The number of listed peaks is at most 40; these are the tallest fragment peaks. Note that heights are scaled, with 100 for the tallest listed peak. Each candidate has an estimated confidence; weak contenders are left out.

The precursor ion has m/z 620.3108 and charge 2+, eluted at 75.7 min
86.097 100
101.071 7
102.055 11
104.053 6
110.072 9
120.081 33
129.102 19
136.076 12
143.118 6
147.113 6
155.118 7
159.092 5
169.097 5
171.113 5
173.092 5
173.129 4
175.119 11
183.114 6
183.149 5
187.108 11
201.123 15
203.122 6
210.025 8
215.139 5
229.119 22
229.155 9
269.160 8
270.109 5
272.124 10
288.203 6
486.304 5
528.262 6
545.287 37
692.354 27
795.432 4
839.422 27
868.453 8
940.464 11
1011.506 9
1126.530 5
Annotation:
* 175.119 = y1
* 288.203 = y2
* 545.287 = y4
* 692.354 = y5
* 839.422 = y6
* 940.464 = y7
* 1011.506 = y8
* 1126.530 = y9
* 229.119 = b2
* 528.262 = y4-NH3
* 201.123 = a2
* 173.092 = internal AT
* 86.097 = Imm-L/I
* 120.081 = Imm-F
Candidate peptides:
1) LDATFFPC(cam)LR, probability 99%
PTMs: carbamidomethylation on C8
Molecular formula: C57H86N14O15S
Precursor error: -3.8 ppm
Species: Homo sapiens
Precursor neutral mass: 1238.607 Da

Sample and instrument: The biological source of the sample is Homo sapiens. Peptide fragmentation: HCD.